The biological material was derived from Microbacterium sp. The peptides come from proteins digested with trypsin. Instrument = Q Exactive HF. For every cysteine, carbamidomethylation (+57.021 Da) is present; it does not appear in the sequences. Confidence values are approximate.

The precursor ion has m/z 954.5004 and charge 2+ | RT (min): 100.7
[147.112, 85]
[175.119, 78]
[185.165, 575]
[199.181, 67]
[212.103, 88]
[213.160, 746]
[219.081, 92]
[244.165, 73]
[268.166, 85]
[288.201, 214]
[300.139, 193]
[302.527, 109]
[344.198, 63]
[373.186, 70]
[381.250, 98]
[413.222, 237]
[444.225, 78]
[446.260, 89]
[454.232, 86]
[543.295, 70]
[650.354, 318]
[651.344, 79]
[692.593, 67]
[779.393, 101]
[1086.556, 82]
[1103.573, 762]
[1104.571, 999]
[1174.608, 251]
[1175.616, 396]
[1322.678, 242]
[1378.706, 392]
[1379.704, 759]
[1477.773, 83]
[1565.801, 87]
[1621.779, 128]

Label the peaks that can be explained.
y1 +K at 147.112; y4 +GLE at 446.260; y6 +GF at 650.354; y7 +E at 779.393; y10 +PNI at 1103.573; y11 +A at 1174.608; y13 +GF at 1378.706; y14 +V at 1477.773; b2 +VL at 213.160; b3 +M at 344.198; y10-NH3 at 1086.556; b4-H2O at 413.222; a2 at 185.165; PN internal at 212.103; MS internal at 219.081; GFAP internal at 373.186; PNIE internal at 454.232; y10 isotope at 1104.571

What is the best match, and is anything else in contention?
VLMSVGFAPNIEGFGLEK
Chance of being right: 99%

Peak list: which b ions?
b2 and b3.